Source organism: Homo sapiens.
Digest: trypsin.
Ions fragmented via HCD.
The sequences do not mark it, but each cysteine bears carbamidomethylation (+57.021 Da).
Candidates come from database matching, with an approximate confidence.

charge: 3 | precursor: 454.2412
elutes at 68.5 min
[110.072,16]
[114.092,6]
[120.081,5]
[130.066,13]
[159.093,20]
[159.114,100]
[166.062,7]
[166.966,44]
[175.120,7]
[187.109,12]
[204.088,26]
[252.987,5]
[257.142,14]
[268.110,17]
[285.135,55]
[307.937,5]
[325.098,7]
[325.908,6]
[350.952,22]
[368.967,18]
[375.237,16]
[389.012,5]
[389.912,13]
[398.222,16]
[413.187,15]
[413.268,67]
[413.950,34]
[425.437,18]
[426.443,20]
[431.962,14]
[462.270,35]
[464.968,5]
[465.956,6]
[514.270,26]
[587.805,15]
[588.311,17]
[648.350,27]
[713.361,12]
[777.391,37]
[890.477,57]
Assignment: SVFHIEWSSIR (0.99)
Theoretical neutral mass: 1359.6935 Da
Precursor error: +6.0 ppm
Protein: Urea transporter 2 (SLC14A2, Q15849)
Organism: Homo sapiens
Explained peaks: 175.120 is y1+ +R; 375.237 is y3+ +SI; 462.270 is y4+ +S; 648.350 is y5+ +W; 777.391 is y6+ +E; 890.477 is y7+ +I; 514.270 is y8++ +H; 587.805 is y9++ +F; 187.109 is b2+ +SV; 713.361 is b6+; 159.114 is a2+; 257.142 is internal FH-CO; 285.135 is internal FH; 398.222 is internal FHI; 110.072 is immonium H; 120.081 is immonium F; 159.093 is immonium W; 588.311 is y9++ isotope